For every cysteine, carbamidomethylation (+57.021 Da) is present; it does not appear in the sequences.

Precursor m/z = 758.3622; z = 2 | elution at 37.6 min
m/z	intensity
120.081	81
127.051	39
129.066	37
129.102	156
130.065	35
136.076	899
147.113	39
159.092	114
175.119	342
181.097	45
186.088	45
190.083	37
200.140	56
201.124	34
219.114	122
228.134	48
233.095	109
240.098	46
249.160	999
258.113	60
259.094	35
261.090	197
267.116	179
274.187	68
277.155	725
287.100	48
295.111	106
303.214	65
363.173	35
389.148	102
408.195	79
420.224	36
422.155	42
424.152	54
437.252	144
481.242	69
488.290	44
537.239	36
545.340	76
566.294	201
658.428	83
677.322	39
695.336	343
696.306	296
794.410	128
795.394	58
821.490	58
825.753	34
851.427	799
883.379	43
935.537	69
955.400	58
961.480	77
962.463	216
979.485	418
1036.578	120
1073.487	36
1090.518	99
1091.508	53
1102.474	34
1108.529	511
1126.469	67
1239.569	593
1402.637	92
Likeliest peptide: IYMEQGVEEYVR 0.99
Modified residues: none | Molecular formula: C67H102N16O22S | Intensity explained: 78% | Stretches of unproven order: none
Explained peaks: [(249.160, "a(2)"), (136.076, "imm Y"), (851.427, "y(7)"), (277.155, "b(2)"), (1239.569, "y(10)"), (1108.529, "y(9)"), (979.485, "y(8)"), (695.336, "y(5)"), (175.119, "y(1)"), (962.463, "y(8)-NH3"), (566.294, "y(4)"), (261.090, "internal-ME"), (267.116, "internal-YM-CO"), (437.252, "y(3)"), (794.410, "y(6)"), (233.095, "internal-ME-CO"), (295.111, "internal-YM"), (389.148, "internal-MEQ"), (1090.518, "y(9)-H2O"), (1402.637, "y(11)"), (408.195, "b(3)"), (961.480, "y(8)-H2O"), (481.242, "y(8)-H2O++"), (274.187, "y(2)"), (424.152, "internal-YME"), (1091.508, "y(9)-NH3"), (186.088, "internal-QG"), (422.155, "internal-EEY"), (677.322, "y(5)-H2O"), (420.224, "y(3)-NH3"), (537.239, "b(4)"), (259.094, "internal-EE")]

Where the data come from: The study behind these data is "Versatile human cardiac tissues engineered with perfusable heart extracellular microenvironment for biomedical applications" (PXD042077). The sample was obtained from Sus scrofa domesticus. The sample: material: decellularized heart extracellular matrix hydrogel. Digestion enzyme: trypsin. Peptides were fragmented with HCD and the spectra were recorded on Q Exactive HF.